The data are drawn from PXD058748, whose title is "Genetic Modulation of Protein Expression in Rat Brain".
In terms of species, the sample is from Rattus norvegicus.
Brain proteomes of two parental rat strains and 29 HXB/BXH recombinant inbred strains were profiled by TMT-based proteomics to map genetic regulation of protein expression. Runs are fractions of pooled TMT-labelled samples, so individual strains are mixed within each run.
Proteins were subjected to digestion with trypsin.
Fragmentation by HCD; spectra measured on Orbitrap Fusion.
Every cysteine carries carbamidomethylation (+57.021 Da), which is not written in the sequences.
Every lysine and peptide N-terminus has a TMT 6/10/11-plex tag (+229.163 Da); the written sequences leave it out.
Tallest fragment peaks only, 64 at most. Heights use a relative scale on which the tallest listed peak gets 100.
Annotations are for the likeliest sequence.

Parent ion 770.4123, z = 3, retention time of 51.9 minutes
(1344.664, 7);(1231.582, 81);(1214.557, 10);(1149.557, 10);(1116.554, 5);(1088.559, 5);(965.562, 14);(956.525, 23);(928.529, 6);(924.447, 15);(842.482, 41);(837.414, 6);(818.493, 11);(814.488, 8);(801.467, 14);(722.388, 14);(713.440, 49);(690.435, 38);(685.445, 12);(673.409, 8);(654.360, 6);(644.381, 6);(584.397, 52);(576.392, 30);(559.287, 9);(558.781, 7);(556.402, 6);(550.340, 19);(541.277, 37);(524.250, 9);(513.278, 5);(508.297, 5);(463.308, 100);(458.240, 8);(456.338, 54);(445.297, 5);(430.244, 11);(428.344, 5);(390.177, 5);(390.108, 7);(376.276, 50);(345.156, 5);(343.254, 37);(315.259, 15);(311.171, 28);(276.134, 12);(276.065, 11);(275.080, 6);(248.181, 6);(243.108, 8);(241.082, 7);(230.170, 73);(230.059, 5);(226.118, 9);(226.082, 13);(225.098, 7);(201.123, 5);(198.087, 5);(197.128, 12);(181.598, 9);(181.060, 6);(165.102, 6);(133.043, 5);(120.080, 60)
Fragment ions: Imm-F at 120.080, Imm-C(cam) at 133.043, internal LS at 201.123, cleaved tag at 230.170, internal QN at 243.108, internal NC at 275.080, internal CD at 276.065, internal FQ at 276.134, a1+ at 315.259, b1+ at 343.254, y1+ at 376.276, internal NCD at 390.108, internal FQN at 390.177, a2+ at 428.344, y2-H2O+ at 445.297, b2+ at 456.338, y2+ at 463.308, a3+ at 556.402, y3+ at 576.392, b3+ at 584.397, y4-NH3+ at 673.409, a4+ at 685.445, y4+ at 690.435, b4+ at 713.440, y5-NH3+ at 801.467, a5+ at 814.488, y5+ at 818.493, b5+ at 842.482, a6+ at 928.529, b6+ at 956.525, y6+ at 965.562, a7+ at 1088.559, b7+ at 1116.554, b8-NH3+ at 1214.557, b8+ at 1231.582, b9+ at 1344.664
Putative IDs:
* LLQEENCDIFQNLSK: 99%
Modifications: only the fixed ones; Formula: C95[13C]8H167N23[15N]2O32S; Mass error: +0.5 ppm; Explained intensity: 75%; Bonds covered: 14 of 14; Protein: 3',5'-cyclic-AMP phosphodiesterase 4A (Pde4a, P54748); Residues: 499-513; Stretches of unproven order: none